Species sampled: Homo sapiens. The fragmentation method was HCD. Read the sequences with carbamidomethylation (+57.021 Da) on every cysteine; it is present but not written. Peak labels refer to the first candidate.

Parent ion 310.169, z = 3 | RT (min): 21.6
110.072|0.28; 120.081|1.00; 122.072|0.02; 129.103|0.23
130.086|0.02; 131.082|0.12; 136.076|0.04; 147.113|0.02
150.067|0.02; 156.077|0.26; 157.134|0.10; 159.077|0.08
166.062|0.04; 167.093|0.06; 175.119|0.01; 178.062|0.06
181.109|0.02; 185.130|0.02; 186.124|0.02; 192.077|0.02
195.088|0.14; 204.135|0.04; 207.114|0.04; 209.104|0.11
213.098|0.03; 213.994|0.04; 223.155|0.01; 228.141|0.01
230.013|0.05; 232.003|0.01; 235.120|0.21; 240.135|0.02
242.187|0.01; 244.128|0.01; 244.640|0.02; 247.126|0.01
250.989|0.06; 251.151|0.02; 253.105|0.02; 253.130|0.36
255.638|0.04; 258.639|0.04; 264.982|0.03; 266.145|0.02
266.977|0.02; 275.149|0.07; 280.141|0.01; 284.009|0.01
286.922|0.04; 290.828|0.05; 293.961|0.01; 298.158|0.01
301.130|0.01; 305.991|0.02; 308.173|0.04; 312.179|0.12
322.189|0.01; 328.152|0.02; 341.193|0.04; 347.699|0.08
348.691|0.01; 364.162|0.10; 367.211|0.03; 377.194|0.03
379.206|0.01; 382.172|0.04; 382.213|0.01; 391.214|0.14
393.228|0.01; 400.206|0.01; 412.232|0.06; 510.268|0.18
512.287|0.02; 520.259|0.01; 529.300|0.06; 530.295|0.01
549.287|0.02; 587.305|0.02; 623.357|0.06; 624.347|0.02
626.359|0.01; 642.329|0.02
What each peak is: y(1) at 156.077; y(2) at 253.130; y(3) at 382.172; y(4) at 510.268; y(4)++ at 255.638; y(5) at 623.357; y(5)++ at 312.179; y(6)++ at 347.699; y(7)++ at 391.214; y(2)-H2O at 235.120; y(3)-H2O at 364.162; y(4)-NH3++ at 247.126; y(7)-H2O++ at 382.213; b(5)-NH3 at 530.295; a(2) at 207.114; int(SA-CO) at 131.082; int(AI-CO) at 157.134; int(SA) at 159.077; int(AI) at 185.130; int(IK) at 242.187; imm. H at 110.072; imm. F at 120.081
ID: FSAIKEPH, confident
Mods: none; Chemical formula: C43H65N11O12; Theoretical neutral mass: 927.4814 Da; Matched intensity: 63%; Cleavages seen: 7 of 7; Protein's organism: Homo sapiens; Neutral mass: 927.485 Da